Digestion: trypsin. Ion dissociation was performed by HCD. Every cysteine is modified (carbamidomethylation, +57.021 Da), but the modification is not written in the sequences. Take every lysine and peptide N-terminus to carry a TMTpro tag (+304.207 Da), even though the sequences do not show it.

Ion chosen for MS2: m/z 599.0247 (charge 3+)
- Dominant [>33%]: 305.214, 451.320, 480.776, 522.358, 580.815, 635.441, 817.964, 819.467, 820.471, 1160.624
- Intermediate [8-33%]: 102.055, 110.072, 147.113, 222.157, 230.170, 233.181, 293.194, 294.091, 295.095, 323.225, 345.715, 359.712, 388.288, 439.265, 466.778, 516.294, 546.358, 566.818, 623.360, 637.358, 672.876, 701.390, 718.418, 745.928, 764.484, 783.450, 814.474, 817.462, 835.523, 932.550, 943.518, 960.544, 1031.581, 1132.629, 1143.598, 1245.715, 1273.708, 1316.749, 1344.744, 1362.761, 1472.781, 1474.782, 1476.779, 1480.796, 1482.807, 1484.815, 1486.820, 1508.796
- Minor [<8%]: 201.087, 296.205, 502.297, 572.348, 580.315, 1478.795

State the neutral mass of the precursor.
1794.052 Da, obtained as 3 × (m/z − 1.00728).

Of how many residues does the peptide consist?
10 amino acid residues.

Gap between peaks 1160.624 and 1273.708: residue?
The separation is 113.084, consistent with leucine or isoleucine (L/I) at residue mass 113.084.

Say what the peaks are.
y1 +K at 451.320, y2 +A at 522.358, y3 +L at 635.441, y4 +E at 764.484, y5 +A at 835.523, b3 +RQE at 718.418, b3^2 at 359.712, b5 +LE at 960.544, b5^2 at 480.776, b6 +A at 1031.581, b6^2 at 516.294, b7 +E at 1160.624, b7^2 at 580.815, b8 +L at 1273.708, b8^2 at 637.358, b9 +A at 1344.744, b9^2 at 672.876, y9-H2O at 1316.749, b2-NH3 at 572.348, b3-NH3 at 701.390, b4-NH3 at 814.474, b5-NH3 at 943.518, b7-NH3 at 1143.598, a5 at 932.550, a7 at 1132.629, a8 at 1245.715, int. EA at 201.087, immonium E at 102.055, tag ion at 305.214

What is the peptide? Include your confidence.
RQELEAELAK, probability 0.99

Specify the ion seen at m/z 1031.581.
m/z 1031.581 represents b6, namely the first 6 residues (RQELEA), charge 1+.

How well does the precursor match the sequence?
Computed m/z 599.0238, giving +1.5 ppm error.

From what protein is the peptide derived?
Plectin (PLEC, Q15149, Homo sapiens), residues 1887 to 1896.